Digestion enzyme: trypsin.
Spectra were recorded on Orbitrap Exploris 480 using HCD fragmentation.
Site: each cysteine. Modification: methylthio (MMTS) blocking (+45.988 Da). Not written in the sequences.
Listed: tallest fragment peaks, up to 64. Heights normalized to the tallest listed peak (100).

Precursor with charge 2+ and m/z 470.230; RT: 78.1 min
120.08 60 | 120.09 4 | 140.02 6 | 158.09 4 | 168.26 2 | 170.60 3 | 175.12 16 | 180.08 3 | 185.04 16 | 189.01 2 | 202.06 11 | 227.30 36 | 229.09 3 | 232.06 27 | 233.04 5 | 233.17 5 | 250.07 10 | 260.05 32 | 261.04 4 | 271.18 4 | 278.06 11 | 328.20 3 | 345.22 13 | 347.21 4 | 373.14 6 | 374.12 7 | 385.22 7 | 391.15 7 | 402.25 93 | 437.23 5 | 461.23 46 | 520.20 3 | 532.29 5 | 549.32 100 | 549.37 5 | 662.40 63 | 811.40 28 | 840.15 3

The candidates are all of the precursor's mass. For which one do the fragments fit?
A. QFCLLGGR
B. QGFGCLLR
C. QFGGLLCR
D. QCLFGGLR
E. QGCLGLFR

Best fit: D
b and y ions that find a matching peak: 3 for A, 2 for B, 2 for C, 8 for D and 2 for E.

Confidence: 99%
Annotated peaks: 549.32 is y5, 402.25 is y4, 662.40 is y6, 120.08 is immonium F, 461.23 is precursor-H2O++, 260.05 is b2-H2O, 811.40 is y7, 175.12 is y1, 345.22 is y3, 278.06 is b2, 250.07 is a2, 385.22 is y4-NH3, 374.12 is b3-NH3, 391.15 is b3, 373.14 is b3-H2O, 532.29 is y5-NH3, 271.18 is y2-NH3, 158.09 is y1-NH3, 261.04 is b2-NH3, 328.20 is y3-NH3, 520.20 is b4-H2O